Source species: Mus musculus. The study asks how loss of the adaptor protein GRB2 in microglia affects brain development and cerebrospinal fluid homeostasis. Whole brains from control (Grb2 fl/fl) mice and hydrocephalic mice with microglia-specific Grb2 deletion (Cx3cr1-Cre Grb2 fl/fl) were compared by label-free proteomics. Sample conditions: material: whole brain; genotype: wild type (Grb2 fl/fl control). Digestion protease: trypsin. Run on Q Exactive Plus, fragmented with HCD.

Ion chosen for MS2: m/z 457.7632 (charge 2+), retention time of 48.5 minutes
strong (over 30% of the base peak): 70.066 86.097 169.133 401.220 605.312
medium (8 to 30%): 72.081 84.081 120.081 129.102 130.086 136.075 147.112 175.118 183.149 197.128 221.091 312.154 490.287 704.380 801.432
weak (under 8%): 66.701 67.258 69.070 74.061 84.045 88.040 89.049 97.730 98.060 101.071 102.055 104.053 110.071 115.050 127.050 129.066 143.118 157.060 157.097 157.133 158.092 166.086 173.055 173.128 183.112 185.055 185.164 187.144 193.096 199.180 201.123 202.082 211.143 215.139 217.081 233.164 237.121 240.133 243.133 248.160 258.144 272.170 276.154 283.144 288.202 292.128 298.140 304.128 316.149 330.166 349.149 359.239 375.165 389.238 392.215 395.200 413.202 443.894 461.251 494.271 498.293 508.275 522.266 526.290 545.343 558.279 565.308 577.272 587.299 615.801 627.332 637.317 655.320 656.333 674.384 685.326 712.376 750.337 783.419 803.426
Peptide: IPVDTLEK (confidence 99%)
Elemental formula: C41H71N9O14
Theoretical neutral mass: 913.5120 Da
Precursor error: -0.2 ppm
Share of listed intensity explained: 73%
Species: Mus musculus
Measured neutral mass: 913.512 Da
Fragment annotation: Imm-P = 70.066, Imm-V = 72.081, Imm-T = 74.061, Imm-E-H2O = 84.045, Imm-K-NH3 = 84.081, Imm-L/I = 86.097, Imm-D = 88.040, Imm-E = 102.055, y1-H2O = 129.102, y1-NH3 = 130.086, y1 = 147.112, int(PV-CO) = 169.133, a2 = 183.149, int(TL-CO) = 187.144, int(PV) = 197.128, b2 = 211.143, int(TL) = 215.139, int(DT) = 217.081, int(LE) = 243.133, y2-H2O = 258.144, y2 = 276.154, int(VDT-H2O) = 298.140, int(PVD) = 312.154, int(VDT) = 316.149, int(DTL) = 330.166, y3 = 389.238, y7-H2O^2 = 392.215, y7^2 = 401.220, int(PVDT) = 413.202, y4 = 490.287, a5 = 498.293, b5-H2O = 508.275, b5 = 526.290, y5-H2O = 587.299, y5 = 605.312, y6 = 704.380, y7-H2O = 783.419, y7 = 801.432